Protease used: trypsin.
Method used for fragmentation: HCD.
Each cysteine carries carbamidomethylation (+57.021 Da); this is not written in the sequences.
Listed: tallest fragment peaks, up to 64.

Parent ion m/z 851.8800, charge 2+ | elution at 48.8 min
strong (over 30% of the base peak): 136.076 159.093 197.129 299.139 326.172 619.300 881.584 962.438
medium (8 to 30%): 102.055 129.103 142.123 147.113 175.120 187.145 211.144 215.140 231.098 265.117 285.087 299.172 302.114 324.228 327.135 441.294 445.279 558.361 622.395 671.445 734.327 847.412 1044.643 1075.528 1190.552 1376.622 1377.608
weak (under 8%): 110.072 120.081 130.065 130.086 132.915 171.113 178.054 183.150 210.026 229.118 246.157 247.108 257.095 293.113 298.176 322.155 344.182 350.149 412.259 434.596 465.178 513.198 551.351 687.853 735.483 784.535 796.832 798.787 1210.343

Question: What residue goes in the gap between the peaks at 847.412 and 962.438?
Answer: Spacing 115.026 -> aspartate (D), residue mass 115.027.

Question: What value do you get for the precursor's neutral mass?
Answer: 1701.745 Da, calculated as (m/z − 1.00728) × 2.

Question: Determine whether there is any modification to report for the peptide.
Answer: None.

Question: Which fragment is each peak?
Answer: 175.120: y1 +R | 246.157: y2 +A | 619.300: y5 +NCV | 734.327: y6 +D | 847.412: y7 +L | 962.438: y8 +D | 1075.528: y9 +I | 1190.552: y10 +D | 1376.622: y11 +W | 327.135: b2 +YY | 299.139: a2 | 171.113: int. VA | 229.118: int. DI | 302.114: int. WD | 322.155: int. YW-CO | 350.149: int. YW | 465.178: int. YWD | 136.076: Y immonium | 159.093: W immonium

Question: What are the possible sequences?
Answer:
  YYWDIDLDNCVAR, 99%

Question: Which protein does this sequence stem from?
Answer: Dynein axonemal heavy chain 6 (DNAH6, Q9C0G6), residues 1414 to 1426.

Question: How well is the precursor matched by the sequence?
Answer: m/z (calc) = 851.8801; error = -0.2 ppm.

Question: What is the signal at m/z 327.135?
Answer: The signal at m/z 327.135 is annotated b2: the first 2 residues (YY), charge 1+.

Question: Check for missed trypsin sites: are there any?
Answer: No, none.